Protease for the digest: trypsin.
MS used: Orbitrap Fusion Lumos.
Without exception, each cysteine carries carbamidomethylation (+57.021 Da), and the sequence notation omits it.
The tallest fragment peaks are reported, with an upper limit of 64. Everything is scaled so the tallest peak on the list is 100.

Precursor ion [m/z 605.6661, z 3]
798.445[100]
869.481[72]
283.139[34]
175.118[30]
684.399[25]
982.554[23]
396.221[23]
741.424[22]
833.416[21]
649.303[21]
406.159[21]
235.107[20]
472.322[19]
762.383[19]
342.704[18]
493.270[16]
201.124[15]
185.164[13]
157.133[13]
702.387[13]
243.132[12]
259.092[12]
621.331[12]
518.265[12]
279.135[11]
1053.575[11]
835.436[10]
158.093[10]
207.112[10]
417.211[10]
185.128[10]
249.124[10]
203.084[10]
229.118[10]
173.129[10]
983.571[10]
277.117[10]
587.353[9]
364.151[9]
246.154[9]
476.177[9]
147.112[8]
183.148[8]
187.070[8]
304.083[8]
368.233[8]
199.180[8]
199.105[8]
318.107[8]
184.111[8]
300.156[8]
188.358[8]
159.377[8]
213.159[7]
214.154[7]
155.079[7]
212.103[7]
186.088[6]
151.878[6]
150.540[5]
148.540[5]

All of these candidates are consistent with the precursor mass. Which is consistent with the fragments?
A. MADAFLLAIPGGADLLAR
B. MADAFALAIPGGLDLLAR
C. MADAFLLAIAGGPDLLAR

Answer: C

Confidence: 99%
Annotation:
ion	m/z
internal GP	155.079
internal LA-CO	157.133
y1-NH3	158.093
y1	175.118
internal LA	185.128
internal AGG	186.088
internal AD	187.070
internal DL-CO	201.124
b2	203.084
internal GGP	212.103
internal DL	229.118
y2	246.154
internal AGGP	283.139
b3	318.107
y6^2	342.704
y4	472.322
y5	587.353
b6	649.303
y6	684.399
y7	741.424
b7	762.383
y8	798.445
b8	833.416
y9	869.481
y10	982.554